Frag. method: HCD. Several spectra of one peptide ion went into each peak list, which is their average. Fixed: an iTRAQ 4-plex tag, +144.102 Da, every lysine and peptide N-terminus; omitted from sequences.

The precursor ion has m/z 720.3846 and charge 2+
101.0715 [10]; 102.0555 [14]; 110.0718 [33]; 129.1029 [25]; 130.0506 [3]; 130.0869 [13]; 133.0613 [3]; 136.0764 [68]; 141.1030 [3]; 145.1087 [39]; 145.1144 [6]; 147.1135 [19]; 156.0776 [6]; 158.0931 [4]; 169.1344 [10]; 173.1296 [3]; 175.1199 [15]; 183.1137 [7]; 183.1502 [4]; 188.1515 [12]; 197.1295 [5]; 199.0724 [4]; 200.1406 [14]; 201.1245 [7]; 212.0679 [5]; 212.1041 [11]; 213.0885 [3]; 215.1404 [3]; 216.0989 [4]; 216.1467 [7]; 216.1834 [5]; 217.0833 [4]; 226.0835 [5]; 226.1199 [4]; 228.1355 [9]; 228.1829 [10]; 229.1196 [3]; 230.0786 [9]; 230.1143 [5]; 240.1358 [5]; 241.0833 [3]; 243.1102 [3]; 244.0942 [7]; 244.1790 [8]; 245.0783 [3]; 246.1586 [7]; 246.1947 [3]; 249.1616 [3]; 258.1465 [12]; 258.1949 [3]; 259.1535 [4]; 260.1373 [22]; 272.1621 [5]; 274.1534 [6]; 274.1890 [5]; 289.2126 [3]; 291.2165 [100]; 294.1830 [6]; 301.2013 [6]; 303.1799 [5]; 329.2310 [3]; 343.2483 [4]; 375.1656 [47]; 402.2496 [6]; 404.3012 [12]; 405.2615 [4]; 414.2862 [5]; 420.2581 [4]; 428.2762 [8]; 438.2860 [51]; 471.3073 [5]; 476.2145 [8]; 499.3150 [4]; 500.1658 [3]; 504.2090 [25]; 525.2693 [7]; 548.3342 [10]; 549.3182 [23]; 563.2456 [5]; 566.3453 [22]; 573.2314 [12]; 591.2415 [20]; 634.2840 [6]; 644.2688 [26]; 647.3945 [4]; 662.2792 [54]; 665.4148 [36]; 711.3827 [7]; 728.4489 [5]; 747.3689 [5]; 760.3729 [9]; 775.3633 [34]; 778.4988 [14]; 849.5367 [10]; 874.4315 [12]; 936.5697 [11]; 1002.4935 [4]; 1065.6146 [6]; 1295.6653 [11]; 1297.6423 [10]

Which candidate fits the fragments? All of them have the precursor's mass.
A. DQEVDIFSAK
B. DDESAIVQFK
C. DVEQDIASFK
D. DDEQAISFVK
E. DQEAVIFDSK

It's B: DDESAIVQFK. Matches among the b and y ions: 2 for A, 16 for B, 4 for C, 6 for D and 2 for E.

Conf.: secure, 99%
Explained peaks: 291.2165 [y1+], 438.2860 [y2+], 566.3453 [y3+], 665.4148 [y4+], 778.4988 [y5+], 849.5367 [y6+], 936.5697 [y7+], 1065.6146 [y8+], 260.1373 [b1+], 375.1656 [b2+], 504.2090 [b3+], 591.2415 [b4+], 662.2792 [b5+], 775.3633 [b6+], 874.4315 [b7+], 1002.4935 [b8+], 274.1890 [y1-NH3+], 548.3342 [y3-H2O+], 549.3182 [y3-NH3+], 647.3945 [y4-H2O+], 573.2314 [b4-H2O+], 644.2688 [b5-H2O+], 476.2145 [a3+], 563.2456 [a4+], 634.2840 [a5+], 747.3689 [a6+], 711.3827 [p-H2O++], 199.0724 [int. ES-H2O], 200.1406 [int. VQ-CO], 217.0833 [int. ES], 228.1355 [int. VQ], 245.0783 [int. DE], 272.1621 [int. SAI], 101.0715 [imm(Q)], 102.0555 [imm(E)], 145.1087 [intact tag]